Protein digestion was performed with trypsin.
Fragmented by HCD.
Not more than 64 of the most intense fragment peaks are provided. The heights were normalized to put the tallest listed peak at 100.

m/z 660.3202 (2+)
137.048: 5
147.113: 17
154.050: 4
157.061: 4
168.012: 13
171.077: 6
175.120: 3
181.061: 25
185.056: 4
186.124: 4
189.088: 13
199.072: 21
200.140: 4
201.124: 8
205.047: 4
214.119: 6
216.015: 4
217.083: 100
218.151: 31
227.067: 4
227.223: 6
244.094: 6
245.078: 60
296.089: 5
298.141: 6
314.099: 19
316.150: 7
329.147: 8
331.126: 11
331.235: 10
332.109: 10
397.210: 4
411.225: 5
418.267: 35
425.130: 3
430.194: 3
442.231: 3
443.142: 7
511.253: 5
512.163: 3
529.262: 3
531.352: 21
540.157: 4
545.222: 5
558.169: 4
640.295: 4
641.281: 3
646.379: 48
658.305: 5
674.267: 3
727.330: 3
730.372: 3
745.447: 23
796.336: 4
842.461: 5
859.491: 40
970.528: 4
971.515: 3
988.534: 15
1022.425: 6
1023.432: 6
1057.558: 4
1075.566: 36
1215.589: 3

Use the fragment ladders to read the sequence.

Given a precursor m/z of 660.3202 and a charge of 2+, the neutral mass equals 1318.626 Da.

y ions read from the C-terminal end; the starting point is water plus a proton (19.018):
y1 147.113: +128.095 = K
y2 218.151: +71.038 = A
y3 331.235: +113.084 = L/I
y4 418.267: +87.032 = S
y5 531.352: +113.085 = L/I
y6 646.379: +115.027 = D
y7 745.447: +99.068 = V
y8 859.491: +114.044 = N
y9 988.534: +129.043 = E
y10 1075.566: +87.032 = S
Whole peptide (MH+) minus the last y ion: 244.07 = maybe D + E; order not shown

b series, reading in from the N-terminus, initial value a proton (1.007):
b2 245.078: +244.071 = maybe D + E, or M(+15.99) + P; order not shown
b3 332.109: +87.031 = S
b? 674.267: +342.158 = a stretch of undetermined residues

Result: <gap 244.071>SENVDLSLAK, incomplete where a mass is shown. I and L are not distinguished.

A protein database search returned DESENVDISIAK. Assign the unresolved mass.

244.071: DE, 244.070 by calculation
The peptide's calculated mass is 1318.625 Da.

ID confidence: 0.99
Peak labels:
| m/z | ion |
|---|---|
| 217.083 | a(2) |
| 245.078 | b(2) |
| 646.379 | y(6) |
| 859.491 | y(8) |
| 1075.566 | y(10) |
| 418.267 | y(4) |
| 218.151 | y(2) |
| 745.447 | y(7) |
| 531.352 | y(5) |
| 314.099 | b(3)-H2O |
| 147.113 | y(1) |
| 988.534 | y(9) |
| 331.126 | int(SEN) |
| 332.109 | b(3) |
| 331.235 | y(3) |
| 201.124 | y(2)-NH3 |
| 329.147 | int(NVD) |
| 443.142 | b(4)-H2O |
| 316.150 | int(DIS) |
| 298.141 | int(DIS-H2O) |
| 214.119 | int(NV) |
| 244.094 | int(EN) |
| 842.461 | y(8)-NH3 |
| 186.124 | int(NV-CO) |
| 227.067 | b(2)-H2O |
| 558.169 | b(5)-NH3 |
| 970.528 | y(9)-H2O |
| 1057.558 | y(10)-H2O |
| 200.140 | y(2)-H2O |
| 430.194 | int(SENV) |
| 674.267 | b(6) |
| 971.515 | y(9)-NH3 |
| 442.231 | int(NVDI) |